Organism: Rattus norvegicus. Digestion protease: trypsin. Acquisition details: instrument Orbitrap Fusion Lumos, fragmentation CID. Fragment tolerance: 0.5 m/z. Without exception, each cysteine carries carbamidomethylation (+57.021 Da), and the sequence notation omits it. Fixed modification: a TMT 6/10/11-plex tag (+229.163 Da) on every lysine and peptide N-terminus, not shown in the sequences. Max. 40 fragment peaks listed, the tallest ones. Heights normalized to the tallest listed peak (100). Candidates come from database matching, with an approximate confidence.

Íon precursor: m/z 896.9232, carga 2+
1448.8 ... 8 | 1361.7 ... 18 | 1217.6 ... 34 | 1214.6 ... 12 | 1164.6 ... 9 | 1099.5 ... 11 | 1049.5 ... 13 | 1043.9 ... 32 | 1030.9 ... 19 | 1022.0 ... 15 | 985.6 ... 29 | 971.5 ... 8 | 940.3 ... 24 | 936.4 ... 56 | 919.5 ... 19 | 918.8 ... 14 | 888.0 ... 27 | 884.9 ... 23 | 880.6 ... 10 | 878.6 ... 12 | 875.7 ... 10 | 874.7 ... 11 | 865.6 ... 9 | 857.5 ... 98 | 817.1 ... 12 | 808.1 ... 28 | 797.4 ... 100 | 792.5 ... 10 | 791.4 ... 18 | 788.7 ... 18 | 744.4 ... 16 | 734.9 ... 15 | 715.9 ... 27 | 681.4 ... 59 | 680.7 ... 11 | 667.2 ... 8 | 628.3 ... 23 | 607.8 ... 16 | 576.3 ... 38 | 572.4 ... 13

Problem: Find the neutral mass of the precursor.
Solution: 1791.832 Da, calculated as (m/z − 1.00728) × 2.

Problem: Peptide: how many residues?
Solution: Residue count: 13.

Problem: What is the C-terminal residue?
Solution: Y (tyrosine).

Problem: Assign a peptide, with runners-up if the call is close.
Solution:
#1 MTNPAIQNDFSYY [99%]

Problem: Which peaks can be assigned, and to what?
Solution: 936.4 = y7, 1049.5 = y8, 1217.6 = y10, 576.3 = b3, 744.4 = b5, 857.5 = b6, 985.6 = b7, 1099.5 = b8, 1214.6 = b9, 1361.7 = b10, 1448.8 = b11, 888.0 = parent-H2O^2